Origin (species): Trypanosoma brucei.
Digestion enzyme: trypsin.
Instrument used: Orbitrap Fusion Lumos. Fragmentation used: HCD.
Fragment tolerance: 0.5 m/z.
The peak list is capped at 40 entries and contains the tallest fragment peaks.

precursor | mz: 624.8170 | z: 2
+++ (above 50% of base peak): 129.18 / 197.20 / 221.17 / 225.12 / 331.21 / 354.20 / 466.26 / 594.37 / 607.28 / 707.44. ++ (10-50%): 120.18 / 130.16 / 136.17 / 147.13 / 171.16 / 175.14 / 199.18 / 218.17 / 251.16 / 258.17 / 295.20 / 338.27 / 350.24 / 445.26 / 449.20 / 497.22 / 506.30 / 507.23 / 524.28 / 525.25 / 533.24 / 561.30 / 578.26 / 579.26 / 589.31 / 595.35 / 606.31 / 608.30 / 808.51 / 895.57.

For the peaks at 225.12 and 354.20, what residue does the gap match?
The spacing of 129.08 matches glutamate (E), whose residue mass is 129.04.

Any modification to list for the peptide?
Yes - cyclisation to pyroglutamate on the N-terminus.

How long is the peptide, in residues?
10 residues long.

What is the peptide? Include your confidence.
* [-17.0265]-QIESTLQQYR: confident, 99%

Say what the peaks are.
594.37 [y4]; 225.12 [b2]; 197.20 [a2]; 707.44 [y5]; 466.26 [y3]; 354.20 [b3]; 895.57 [y7]; 175.14 [y1]; 338.27 [y2]; 808.51 [y6]; 524.28 [b5-H2O]; 136.17 [immonium Y]; 595.35 [y4 iso1]